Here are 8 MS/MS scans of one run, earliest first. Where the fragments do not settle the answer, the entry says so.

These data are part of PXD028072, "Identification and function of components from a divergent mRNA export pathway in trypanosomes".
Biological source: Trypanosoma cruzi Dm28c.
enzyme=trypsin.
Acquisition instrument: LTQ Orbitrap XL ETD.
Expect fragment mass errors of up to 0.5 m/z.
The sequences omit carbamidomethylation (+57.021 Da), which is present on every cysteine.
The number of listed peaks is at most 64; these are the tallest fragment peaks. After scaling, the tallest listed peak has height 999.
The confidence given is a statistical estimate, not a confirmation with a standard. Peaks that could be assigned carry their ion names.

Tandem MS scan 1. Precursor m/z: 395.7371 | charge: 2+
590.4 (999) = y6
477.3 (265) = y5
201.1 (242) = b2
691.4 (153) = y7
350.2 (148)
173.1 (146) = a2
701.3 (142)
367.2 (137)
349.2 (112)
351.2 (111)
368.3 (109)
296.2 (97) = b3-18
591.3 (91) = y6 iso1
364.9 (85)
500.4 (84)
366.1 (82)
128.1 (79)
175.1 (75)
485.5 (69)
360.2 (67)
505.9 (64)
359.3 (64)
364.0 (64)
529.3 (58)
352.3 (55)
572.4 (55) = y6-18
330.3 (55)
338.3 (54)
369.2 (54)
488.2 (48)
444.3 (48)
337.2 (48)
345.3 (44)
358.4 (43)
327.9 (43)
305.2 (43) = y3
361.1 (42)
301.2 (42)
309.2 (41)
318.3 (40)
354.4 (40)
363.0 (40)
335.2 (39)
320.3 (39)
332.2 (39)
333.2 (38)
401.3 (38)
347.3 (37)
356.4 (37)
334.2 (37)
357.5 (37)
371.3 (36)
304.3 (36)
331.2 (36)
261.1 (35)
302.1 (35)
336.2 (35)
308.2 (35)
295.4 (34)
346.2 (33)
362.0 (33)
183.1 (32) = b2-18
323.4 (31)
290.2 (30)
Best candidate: VTLTAASK
P(correct): 0.60

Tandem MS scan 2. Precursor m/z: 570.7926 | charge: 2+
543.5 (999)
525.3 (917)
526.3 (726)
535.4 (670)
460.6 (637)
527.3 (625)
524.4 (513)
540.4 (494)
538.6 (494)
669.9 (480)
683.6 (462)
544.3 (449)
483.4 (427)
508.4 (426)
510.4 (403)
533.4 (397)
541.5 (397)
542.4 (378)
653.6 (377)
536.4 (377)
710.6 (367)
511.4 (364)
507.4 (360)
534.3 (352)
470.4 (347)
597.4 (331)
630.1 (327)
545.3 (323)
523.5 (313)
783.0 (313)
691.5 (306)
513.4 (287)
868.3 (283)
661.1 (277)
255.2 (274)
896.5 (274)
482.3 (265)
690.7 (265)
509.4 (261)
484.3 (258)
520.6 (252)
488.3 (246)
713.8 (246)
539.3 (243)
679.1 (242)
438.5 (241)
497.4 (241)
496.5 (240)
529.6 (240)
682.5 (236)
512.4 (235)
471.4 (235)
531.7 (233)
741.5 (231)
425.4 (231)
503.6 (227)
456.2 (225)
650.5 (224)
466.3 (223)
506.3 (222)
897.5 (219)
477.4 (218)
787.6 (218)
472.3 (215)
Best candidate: no peptide assigned

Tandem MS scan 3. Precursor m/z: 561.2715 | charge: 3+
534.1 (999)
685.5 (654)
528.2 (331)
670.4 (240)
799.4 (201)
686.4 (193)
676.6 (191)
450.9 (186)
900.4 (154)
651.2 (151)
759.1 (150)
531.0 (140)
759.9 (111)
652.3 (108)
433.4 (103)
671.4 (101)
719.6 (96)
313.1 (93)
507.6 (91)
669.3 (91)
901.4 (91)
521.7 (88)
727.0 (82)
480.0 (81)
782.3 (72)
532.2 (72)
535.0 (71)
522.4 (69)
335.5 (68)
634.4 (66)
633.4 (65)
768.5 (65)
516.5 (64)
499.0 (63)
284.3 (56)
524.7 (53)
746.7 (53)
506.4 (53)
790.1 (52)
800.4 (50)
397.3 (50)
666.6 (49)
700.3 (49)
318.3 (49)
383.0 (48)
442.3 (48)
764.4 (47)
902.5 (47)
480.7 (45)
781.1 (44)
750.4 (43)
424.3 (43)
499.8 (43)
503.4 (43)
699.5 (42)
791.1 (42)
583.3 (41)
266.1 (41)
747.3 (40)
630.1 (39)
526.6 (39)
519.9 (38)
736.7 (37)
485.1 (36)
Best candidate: unassigned

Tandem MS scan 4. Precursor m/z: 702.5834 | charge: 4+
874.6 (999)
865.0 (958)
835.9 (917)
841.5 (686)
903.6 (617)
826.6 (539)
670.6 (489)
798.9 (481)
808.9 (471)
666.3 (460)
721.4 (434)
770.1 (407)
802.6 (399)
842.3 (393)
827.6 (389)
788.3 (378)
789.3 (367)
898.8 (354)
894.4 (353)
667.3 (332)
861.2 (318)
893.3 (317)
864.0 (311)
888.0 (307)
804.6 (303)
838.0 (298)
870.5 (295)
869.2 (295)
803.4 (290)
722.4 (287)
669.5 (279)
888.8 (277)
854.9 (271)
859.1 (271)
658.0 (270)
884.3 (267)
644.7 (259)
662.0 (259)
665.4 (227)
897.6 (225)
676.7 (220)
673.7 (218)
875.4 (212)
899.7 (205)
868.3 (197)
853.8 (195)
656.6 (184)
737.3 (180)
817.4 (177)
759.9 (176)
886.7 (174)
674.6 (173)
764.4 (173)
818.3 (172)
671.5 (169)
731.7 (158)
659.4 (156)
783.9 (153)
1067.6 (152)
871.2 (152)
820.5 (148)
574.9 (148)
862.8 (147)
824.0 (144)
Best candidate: none found

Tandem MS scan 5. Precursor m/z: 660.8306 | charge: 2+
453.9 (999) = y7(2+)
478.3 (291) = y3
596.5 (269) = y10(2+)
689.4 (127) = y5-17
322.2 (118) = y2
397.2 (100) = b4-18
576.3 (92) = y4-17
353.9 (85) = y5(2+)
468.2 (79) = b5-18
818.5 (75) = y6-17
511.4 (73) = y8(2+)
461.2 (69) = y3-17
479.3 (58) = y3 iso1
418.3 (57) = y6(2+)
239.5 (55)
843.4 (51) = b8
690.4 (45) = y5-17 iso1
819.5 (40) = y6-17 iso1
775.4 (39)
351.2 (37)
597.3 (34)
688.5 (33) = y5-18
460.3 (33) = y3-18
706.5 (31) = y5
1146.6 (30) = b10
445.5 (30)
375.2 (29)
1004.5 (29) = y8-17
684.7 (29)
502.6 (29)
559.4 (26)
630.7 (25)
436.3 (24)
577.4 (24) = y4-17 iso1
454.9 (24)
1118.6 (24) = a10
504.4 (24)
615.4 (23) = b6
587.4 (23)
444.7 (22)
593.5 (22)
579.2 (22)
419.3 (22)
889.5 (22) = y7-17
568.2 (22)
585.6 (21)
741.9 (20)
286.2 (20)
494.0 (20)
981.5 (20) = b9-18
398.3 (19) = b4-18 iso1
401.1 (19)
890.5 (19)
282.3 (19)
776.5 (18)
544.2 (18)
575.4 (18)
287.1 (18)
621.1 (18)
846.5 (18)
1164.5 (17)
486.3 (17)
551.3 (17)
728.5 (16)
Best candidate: EGLDAELDRFR
P(correct): 0.99

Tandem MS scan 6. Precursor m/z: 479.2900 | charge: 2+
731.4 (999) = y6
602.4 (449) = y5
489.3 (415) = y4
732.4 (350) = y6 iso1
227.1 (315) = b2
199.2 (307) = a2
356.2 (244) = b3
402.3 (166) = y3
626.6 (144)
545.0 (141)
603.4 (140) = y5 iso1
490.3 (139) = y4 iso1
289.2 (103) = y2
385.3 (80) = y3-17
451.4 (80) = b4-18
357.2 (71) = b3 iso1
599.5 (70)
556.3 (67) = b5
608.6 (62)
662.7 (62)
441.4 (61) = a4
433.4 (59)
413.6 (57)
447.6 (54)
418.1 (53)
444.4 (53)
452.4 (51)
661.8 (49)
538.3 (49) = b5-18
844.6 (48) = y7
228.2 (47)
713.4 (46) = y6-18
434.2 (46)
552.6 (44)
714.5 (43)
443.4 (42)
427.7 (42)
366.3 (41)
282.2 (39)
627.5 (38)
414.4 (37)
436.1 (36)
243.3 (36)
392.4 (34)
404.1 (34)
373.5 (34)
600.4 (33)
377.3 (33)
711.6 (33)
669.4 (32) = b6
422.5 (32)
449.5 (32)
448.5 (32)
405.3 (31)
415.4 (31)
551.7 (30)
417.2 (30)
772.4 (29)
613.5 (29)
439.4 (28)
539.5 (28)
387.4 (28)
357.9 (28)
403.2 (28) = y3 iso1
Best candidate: LLELSLNR
P(correct): 0.98

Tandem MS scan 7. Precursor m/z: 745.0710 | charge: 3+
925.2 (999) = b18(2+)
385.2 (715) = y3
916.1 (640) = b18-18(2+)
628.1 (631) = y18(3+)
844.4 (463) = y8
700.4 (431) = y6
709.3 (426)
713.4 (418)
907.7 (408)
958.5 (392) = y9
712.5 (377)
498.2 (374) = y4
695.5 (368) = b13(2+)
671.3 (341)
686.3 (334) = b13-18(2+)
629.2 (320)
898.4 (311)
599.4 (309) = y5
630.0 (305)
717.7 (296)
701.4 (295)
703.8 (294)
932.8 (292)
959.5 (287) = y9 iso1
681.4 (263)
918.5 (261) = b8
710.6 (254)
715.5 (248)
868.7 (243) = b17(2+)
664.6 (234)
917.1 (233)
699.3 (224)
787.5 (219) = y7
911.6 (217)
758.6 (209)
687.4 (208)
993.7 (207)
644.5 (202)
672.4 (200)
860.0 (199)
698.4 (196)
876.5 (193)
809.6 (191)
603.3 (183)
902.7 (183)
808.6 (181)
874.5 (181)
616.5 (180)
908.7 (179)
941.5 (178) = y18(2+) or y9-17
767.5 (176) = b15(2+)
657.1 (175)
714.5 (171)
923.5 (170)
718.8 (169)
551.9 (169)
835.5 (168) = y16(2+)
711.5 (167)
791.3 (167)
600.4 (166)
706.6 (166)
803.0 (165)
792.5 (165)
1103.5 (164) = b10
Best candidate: FGFPDKLINATANGSTTLPLR
P(correct): 0.99

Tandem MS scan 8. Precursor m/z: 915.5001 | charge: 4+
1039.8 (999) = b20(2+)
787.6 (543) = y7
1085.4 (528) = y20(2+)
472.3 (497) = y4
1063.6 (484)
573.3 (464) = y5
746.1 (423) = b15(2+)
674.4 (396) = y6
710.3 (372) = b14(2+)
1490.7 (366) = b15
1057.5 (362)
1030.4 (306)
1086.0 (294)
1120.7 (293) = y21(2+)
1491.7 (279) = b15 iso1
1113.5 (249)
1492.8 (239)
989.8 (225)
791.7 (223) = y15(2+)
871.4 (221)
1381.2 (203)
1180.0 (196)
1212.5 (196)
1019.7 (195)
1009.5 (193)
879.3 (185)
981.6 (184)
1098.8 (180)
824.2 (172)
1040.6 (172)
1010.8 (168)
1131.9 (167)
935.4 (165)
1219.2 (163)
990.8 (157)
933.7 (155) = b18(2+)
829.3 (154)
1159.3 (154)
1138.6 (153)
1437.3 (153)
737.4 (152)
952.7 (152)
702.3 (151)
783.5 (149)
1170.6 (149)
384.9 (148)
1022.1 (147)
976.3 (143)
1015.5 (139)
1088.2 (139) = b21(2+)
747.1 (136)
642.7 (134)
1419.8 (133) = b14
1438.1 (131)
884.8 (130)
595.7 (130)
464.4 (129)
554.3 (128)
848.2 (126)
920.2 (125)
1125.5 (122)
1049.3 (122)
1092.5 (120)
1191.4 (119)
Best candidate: VLESLSIIGEHIGAAPYDIVPVLEDAGLLTTPVEK
P(correct): 0.90